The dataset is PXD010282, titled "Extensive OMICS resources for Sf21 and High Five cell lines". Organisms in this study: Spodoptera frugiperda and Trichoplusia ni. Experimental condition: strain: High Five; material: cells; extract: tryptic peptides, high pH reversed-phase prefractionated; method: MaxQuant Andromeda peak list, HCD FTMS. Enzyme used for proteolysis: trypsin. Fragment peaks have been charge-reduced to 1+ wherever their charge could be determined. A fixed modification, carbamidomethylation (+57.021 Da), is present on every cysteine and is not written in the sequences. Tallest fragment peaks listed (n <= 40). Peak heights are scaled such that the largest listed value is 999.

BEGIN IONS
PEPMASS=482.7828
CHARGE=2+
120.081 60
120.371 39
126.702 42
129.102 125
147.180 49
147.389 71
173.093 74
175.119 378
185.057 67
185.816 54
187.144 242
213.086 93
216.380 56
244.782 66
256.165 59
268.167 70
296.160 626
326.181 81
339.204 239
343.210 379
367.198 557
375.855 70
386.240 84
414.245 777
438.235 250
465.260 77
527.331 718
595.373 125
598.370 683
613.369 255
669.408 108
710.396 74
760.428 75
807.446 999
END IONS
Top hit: (pyro)-QLAAALAPAR (very high, 99%)
Modifications: cyclisation to pyroglutamate on the N-terminus; Precursor mass error: +0.9 ppm; Intensity explained: 64%; Backbone bonds with an ion: 6 of 9; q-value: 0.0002; Precursor neutral mass: 963.551 Da
Marked peaks: y4 414.245, y5 527.331, y6 598.370, b3 296.160, b4 367.198, y3 343.210, y1 175.119, b5 438.235, a4 339.204, y7 669.408, y3-NH3 326.181, a3 268.167, internal-LAA 256.165